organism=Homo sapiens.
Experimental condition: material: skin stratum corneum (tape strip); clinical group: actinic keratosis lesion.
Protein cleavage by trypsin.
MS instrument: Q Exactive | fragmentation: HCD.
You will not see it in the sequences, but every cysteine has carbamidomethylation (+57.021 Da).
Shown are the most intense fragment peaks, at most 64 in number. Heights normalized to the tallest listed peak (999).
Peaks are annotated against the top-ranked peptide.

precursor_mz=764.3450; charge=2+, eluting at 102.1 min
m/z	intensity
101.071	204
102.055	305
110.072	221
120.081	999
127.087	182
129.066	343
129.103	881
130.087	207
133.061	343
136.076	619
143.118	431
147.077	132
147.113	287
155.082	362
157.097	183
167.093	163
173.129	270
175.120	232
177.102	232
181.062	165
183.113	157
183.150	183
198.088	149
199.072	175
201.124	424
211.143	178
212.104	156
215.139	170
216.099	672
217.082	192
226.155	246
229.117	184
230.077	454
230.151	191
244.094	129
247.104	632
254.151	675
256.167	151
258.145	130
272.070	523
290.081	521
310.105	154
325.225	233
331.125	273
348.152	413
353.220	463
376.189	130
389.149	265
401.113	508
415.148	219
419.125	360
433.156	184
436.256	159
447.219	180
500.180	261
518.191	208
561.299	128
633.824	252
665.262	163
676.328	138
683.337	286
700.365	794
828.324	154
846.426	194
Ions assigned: y1+ +N (133.06), y2+ +N (247.10), y3+ +T (348.15), y4+ +V (447.22), y7+ +PGV (700.37), b2+ +EC (290.08), b3+ +E (419.13), b4+ +V (518.19), b5+ +F (665.26), b6+ +Y (828.32), y2-NH3+ (230.08), y3-NH3+ (331.13), y7-NH3+ (683.34), b2-H2O+ (272.07), b3-H2O+ (401.11), b4-H2O+ (500.18), a1+ (102.06), int PG-CO (127.09), int GV-CO (129.10), int PG (155.08), int GV (157.10), int VT-CO (173.13), int VT-H2O (183.11), int TN-H2O (198.09), int VT (201.12), int TN (216.10), int EV (229.12), int PGV (254.15), int GVV (256.17), int PGVV (353.22), int EVF (376.19), int CEV (389.15), F immonium (120.08), Y immonium (136.08)
Potential peptides: {"ECEVFYPGVVTNN": "99%"}
Modifications: only the fixed ones
Monoisotopic mass: 1526.6711 Da
Cleavages seen: 9 of 12
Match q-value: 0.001
From protein: Kallikrein-10 (KLK10, O43240)
Protein positions: 200-212
Species: Homo sapiens
Observed mass: 1526.675 Da
Termini: one end was not made by the enzyme